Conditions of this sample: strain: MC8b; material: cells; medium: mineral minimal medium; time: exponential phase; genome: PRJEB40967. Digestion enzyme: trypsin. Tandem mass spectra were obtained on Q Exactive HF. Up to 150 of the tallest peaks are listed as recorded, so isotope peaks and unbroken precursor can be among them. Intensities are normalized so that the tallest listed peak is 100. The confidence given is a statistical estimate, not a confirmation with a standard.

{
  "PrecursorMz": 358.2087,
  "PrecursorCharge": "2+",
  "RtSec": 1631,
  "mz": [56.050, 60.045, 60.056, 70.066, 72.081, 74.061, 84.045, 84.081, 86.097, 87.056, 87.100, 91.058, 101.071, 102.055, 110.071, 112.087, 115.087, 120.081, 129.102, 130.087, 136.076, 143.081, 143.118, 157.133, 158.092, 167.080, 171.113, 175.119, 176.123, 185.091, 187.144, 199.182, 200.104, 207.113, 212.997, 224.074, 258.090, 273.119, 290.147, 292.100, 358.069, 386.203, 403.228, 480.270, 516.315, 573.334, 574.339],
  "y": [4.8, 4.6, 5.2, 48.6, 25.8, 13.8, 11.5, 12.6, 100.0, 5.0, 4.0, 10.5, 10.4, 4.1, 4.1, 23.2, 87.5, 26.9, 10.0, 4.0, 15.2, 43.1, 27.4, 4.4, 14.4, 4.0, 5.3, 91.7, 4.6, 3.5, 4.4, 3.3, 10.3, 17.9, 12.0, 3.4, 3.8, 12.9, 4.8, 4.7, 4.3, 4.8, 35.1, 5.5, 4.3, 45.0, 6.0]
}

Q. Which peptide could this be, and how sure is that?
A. AAGLLDR, near certain, 98%

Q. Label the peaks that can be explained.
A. Imm-L/I 86.097, Imm-L/I iso1 87.100, Imm-R-NH3 112.087, a2+ 115.087, b2+ 143.081, internal-GL-CO 143.118, y1-NH3+ 158.092, internal-GL 171.113, y1+ 175.119, y1+ iso1 176.123, b3+ 200.104, y2-NH3+ 273.119, y2+ 290.147, y3-NH3+ 386.203, y3+ 403.228, y4+ 516.315, y5+ 573.334, y5+ iso1 574.339

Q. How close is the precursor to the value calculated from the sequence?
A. Using the theoretical m/z of 358.2085, one obtains an error of +0.6 ppm.

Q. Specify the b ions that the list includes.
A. b2 and b3.

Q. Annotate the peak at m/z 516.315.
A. Peak at m/z 516.315, assigned y4+: the last 4 residues (LLDR), charge 1+.

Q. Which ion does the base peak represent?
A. At m/z 86.097: Imm-L/I, corresponding to the immonium ion of leucine or isoleucine.